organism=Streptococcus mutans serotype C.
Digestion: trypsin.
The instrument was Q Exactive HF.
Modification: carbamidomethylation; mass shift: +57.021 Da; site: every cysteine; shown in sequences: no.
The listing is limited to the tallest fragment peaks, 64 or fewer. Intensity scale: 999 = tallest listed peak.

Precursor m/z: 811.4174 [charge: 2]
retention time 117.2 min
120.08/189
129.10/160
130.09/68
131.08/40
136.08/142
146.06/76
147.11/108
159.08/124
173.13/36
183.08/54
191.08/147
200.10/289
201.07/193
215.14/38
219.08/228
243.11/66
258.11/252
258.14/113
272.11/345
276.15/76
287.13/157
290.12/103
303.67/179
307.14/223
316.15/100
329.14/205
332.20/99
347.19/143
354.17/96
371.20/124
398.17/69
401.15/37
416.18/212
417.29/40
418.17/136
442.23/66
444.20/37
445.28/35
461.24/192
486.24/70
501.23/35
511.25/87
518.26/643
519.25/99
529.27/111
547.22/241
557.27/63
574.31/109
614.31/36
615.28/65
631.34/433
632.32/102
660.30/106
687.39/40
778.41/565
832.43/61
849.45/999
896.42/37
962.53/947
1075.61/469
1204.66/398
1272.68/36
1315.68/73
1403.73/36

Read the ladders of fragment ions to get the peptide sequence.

The precursor ion (m/z 811.4174, charge 2+) has a neutral mass of 1620.820 Da.

From a start of water plus a proton (19.018), the y ions read from the C-terminal end:
y1 147.11: +128.09 = K
y2 276.15: +129.04 = E
y3 347.19: +71.04 = A
y4 461.24: +114.05 = N
y5 518.26: +57.02 = G
y6 631.34: +113.08 = L/I
y7 778.41: +147.07 = F
y8 849.45: +71.04 = A
y9 962.53: +113.08 = L/I
y10 1075.61: +113.08 = L/I
y11 1204.66: +129.05 = E
From the last y ion up to MH+: 417.17 = an unresolved gap

The b-ion series, read from the N-terminus, with a start of 1.007 (one proton):
b2 219.08: +218.07 = a gap that fits A + M(+15.99), or M + S (order open)
b3 290.12: +71.04 = A
b4 418.17: +128.05 = Q
b5 547.22: +129.05 = E
b6 660.30: +113.08 = L/I

So far the sequence reads [gap 218.07]AQELLAFLGNAEK, with masses in place of the unread parts. I and L are not distinguished.

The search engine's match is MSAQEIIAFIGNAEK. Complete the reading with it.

MS accounts for the 218.07 gap (calc. 218.073).
The peptide's calculated mass is 1620.818 Da.

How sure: 0.99
Annotation: 849.45 y8; 962.53 y9; 518.26 y5; 778.41 y7; 1075.61 y10; 631.34 y6; 1204.66 y11; 272.11 b3-H2O; 200.10 internal AQ; 258.11 internal QE; 547.22 b5; 219.08 b2; 416.18 internal SAQE; 329.14 internal AQE; 201.07 b2-H2O; 461.24 y4; 120.08 Imm-F; 129.10 y1-H2O; 287.13 internal SAQ; 191.08 a2; 347.19 y3; 418.17 b4; 159.08 internal SA; 258.14 y2-H2O; 147.11 y1; 660.30 b6; 290.12 b3; 332.20 internal IAF; 276.15 y2; 1315.68 y12-NH3; 130.09 y1-NH3; 243.11 internal GNA; 442.23 internal AQEI; 131.08 internal SA-CO; 401.15 b4-NH3; 614.31 y6-NH3; 445.28 internal IIAF; 501.23 y5-NH3